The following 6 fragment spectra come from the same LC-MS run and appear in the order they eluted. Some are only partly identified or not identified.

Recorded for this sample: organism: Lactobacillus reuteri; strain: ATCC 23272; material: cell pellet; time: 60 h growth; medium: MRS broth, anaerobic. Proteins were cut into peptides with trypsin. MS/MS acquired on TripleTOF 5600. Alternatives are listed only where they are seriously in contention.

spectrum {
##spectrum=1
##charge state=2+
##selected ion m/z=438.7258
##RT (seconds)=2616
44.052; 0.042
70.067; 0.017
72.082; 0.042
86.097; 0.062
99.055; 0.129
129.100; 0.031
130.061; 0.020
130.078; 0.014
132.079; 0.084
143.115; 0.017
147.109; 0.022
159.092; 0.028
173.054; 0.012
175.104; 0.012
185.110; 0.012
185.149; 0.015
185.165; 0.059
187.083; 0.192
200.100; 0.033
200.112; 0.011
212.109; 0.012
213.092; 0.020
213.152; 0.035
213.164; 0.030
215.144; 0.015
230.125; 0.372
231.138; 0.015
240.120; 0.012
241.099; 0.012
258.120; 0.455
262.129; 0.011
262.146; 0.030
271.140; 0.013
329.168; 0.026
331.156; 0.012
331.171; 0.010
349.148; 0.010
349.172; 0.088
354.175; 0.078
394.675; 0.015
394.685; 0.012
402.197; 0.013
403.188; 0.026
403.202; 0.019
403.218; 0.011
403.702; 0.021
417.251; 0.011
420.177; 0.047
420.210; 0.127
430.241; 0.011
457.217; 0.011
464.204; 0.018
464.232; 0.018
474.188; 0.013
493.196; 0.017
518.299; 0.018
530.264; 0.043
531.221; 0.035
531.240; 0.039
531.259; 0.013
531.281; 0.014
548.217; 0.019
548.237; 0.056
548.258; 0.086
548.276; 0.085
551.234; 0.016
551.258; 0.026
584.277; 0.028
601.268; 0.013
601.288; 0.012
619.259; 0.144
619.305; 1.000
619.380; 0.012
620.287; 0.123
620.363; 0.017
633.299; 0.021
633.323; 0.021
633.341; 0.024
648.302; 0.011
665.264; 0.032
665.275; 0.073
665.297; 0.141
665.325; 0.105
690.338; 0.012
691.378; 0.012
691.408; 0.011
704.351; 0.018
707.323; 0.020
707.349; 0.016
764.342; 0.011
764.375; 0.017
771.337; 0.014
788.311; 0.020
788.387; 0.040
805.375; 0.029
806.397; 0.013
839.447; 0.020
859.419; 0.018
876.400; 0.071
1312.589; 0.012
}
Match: no confident match

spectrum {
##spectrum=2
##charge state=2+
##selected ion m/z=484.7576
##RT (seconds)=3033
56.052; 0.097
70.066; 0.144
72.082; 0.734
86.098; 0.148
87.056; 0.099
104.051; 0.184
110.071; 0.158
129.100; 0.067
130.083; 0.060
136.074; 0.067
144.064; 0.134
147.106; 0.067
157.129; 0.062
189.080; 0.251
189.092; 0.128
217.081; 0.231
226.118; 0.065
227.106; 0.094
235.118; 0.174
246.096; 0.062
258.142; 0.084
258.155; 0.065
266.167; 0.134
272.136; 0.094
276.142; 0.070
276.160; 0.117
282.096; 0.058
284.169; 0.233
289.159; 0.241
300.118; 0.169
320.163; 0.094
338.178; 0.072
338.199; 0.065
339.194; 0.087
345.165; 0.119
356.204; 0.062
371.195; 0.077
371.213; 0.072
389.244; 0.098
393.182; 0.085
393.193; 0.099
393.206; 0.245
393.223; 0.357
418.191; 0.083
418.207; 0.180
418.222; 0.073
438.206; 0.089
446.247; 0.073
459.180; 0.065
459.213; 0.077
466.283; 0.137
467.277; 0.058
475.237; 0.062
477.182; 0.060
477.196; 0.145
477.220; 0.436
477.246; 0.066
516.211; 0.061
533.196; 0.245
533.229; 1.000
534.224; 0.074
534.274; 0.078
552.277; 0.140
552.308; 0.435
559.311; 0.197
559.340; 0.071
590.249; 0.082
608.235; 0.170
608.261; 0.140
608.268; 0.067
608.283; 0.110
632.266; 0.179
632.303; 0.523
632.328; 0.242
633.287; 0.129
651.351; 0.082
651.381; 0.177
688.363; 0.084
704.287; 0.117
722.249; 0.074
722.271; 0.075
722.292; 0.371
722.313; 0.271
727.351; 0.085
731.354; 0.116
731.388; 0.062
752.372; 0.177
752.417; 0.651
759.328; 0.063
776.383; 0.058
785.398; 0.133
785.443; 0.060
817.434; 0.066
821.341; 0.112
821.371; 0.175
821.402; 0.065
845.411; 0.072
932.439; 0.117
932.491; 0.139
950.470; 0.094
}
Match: DTTVYIEK (90%)
Share of listed intensity explained: 22%
Bond coverage: 5 of 7
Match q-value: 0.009
Residues the ladder does not order: D1-T2, E7-K8
Fragment ions: 72.082 is V immonium | 86.098 is L/I immonium | 129.100 is y1-H2O+ | 130.083 is y1-NH3+ | 136.074 is Y immonium | 189.092 is a2+ | 217.081 is b2+ | 258.142 is y2-H2O+ | 276.160 is y2+ | 300.118 is b3-H2O+ | 389.244 is y3+ | 418.222 is y7-H2O++ | 552.308 is y4+ | 651.381 is y5+ | 752.417 is y6+

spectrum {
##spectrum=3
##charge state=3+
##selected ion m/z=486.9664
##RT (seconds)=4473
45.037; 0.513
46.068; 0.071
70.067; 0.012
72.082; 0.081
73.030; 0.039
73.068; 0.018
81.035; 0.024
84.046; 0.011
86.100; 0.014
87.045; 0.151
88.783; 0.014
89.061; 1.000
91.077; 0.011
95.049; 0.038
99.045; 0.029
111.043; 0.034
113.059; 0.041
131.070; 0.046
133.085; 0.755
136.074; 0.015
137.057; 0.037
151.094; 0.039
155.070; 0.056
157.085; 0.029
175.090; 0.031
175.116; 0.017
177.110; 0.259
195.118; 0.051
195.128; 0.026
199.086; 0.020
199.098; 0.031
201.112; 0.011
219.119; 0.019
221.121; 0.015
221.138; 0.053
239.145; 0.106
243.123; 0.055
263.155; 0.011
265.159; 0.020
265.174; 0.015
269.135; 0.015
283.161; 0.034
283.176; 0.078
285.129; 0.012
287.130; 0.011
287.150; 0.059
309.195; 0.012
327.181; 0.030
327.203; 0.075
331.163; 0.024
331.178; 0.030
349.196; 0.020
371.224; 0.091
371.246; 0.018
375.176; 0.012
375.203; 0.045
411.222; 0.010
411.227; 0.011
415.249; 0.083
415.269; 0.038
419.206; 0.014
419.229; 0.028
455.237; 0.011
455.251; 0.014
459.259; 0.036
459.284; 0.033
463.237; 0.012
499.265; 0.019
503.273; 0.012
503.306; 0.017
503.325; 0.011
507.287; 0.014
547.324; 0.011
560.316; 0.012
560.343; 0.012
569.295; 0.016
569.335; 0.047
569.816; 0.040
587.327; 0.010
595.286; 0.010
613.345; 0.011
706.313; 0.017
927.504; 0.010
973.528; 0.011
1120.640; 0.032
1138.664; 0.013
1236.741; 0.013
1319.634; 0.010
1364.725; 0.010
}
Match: not identified

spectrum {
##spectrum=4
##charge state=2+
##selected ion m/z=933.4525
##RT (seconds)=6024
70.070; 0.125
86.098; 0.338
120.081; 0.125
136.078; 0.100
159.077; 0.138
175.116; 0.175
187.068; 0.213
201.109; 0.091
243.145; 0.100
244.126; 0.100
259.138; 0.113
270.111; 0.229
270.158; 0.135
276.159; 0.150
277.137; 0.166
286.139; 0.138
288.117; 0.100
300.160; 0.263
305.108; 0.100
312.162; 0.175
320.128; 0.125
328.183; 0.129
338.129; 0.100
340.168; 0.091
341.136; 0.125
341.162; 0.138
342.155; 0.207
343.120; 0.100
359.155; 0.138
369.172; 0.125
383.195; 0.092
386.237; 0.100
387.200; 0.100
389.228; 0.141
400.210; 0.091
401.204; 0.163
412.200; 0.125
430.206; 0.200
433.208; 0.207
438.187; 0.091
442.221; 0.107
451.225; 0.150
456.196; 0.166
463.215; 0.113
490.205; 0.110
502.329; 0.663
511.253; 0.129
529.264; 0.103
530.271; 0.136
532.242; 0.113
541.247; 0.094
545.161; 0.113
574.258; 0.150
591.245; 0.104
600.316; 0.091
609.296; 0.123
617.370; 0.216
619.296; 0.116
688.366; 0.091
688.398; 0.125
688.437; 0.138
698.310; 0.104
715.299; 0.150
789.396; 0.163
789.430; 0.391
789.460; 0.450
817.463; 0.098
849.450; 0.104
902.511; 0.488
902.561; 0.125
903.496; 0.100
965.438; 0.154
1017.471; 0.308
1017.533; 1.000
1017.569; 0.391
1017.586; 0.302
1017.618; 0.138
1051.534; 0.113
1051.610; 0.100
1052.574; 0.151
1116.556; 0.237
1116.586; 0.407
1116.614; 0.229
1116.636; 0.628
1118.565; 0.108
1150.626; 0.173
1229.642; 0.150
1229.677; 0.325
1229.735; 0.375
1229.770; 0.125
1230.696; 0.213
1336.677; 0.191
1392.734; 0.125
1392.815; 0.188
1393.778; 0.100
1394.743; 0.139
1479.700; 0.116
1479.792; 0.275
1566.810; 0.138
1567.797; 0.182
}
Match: LSNSATEQLATFTDPDR (45%) / something unlisted (55%)
Fragment ions: 86.098 is L/I immonium | 120.081 is F immonium | 175.116 is y1+ | 387.200 is y3+ | 456.196 is b5-NH3+ | 1017.471 is y9-H2O+ | 1116.556 is b11+ | 1479.700 is b14+

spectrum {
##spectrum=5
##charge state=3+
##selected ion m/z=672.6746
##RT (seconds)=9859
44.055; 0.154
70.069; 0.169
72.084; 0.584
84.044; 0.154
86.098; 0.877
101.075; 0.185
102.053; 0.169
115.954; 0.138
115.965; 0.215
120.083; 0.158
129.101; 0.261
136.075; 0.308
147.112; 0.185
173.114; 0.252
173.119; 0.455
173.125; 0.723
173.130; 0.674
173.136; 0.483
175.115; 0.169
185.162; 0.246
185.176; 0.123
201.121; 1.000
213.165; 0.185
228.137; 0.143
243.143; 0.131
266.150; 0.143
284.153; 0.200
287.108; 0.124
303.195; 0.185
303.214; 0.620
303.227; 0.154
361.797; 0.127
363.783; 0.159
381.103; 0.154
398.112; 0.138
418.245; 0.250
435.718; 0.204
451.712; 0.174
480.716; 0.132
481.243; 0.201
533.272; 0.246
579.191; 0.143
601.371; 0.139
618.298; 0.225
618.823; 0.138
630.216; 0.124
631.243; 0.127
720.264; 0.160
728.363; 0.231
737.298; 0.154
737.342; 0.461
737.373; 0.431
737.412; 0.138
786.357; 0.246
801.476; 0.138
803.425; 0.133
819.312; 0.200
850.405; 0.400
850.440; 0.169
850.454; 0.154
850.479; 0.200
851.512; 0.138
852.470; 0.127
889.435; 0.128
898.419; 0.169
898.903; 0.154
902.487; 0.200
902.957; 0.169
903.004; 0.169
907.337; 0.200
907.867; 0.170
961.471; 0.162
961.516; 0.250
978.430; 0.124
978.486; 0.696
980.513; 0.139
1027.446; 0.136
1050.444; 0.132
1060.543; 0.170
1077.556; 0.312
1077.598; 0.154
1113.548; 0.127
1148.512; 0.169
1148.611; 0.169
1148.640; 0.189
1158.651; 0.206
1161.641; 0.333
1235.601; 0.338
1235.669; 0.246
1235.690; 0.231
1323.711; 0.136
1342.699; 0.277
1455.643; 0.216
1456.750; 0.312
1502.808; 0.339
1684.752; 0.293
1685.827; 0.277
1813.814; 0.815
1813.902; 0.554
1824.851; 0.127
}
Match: unidentified
Some peaks fit a peptide that may have been co-isolated: TVENDGYSAVQLGFDDKR/3 at m/z 671.98, with 201.121 is b2+ | 303.214 is y2+ | 418.245 is y3+ | 533.272 is y4+ | 850.440 is y7+ | 1077.556 is y9+ | 1148.611 is y10+ | 1813.814 is y16+

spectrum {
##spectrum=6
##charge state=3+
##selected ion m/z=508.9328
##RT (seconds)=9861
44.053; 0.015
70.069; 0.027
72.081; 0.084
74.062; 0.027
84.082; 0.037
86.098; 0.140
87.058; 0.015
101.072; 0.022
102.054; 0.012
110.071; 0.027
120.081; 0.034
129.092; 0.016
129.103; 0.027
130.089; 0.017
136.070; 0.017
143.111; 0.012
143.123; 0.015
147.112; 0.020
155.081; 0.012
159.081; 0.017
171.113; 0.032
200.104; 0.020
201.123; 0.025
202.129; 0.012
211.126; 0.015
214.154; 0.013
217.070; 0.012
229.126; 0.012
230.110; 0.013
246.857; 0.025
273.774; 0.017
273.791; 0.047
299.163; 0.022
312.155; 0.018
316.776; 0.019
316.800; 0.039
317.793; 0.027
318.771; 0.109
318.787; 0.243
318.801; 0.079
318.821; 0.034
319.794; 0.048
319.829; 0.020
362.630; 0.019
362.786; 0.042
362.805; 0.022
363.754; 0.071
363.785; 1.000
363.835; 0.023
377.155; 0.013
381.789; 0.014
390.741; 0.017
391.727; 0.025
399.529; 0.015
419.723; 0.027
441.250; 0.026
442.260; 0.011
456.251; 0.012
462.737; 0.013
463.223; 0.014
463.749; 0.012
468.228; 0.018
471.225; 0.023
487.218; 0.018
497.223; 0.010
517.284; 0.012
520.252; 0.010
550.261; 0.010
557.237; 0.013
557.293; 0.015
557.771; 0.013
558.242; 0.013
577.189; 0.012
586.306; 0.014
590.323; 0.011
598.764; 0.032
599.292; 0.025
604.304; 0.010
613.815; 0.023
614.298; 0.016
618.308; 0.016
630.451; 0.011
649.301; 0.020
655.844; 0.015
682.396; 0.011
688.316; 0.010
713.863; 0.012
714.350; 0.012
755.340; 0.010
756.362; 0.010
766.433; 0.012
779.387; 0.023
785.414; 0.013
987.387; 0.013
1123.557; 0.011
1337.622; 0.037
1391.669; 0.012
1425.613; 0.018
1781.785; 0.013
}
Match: VAQITAADHVEGADK (65%) / something unlisted (35%)
Fragment ions: 72.081 is V immonium | 74.062 is y1++ | 84.082 is K-NH3 immonium | 86.098 is L/I immonium | 101.072 is Q immonium | 102.054 is E immonium | 110.071 is H immonium | 129.103 is y1-H2O+ | 130.089 is y1-NH3+ | 143.123 is a2+ | 147.112 is y1+ | 171.113 is b2+ | 299.163 is b3+ | 471.225 is y9++ | 613.815 is y12++ | 618.308 is y6+ | 755.340 is y7+ | 1337.622 is y13-NH3+